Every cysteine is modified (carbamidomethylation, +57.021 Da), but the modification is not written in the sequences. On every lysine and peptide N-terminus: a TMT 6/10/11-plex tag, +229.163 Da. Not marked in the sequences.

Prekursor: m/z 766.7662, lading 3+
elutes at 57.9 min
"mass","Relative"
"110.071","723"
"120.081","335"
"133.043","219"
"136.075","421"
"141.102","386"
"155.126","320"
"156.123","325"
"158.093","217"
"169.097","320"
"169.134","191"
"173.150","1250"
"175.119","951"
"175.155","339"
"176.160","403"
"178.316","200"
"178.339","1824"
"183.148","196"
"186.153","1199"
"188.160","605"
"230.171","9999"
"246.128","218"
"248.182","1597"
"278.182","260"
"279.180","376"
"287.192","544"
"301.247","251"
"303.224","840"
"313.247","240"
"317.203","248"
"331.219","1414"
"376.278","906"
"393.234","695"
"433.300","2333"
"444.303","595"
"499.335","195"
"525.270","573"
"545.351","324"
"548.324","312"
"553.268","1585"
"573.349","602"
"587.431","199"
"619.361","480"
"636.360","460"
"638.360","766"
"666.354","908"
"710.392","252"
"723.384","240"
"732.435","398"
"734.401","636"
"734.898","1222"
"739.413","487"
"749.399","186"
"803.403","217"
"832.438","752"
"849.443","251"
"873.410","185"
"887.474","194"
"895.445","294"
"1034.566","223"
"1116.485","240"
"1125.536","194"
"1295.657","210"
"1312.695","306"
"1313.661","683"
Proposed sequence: TLESGDKYDVIADGK
Conf.: very high
Next best: nothing close
Elemental formula: C93[13C]12H171N20[15N]3O33; Source protein: Titin (TTN, Q8WZ42); Protein positions: 13517-13531; Taxon: Homo sapiens; Measured neutral mass: 2297.277 Da
Fragment annotation: 136.08 immonium Y, 230.17 whole tag, 303.22 a1, 331.22 b1, 376.28 y1, 433.30 y2, 444.30 b2, 545.35 a3, 548.32 y3, 573.35 b3, 619.36 y4, 636.36 int DKY, 732.44 y5, 734.40 b9++, 832.44 b6

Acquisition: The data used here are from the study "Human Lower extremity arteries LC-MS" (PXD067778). The analysed material came from Homo sapiens. The sample: material: lower extremity artery. Digestion: trypsin. The peptide ions were fragmented by HCD; the mass spectrometer was TripleTOF 5600.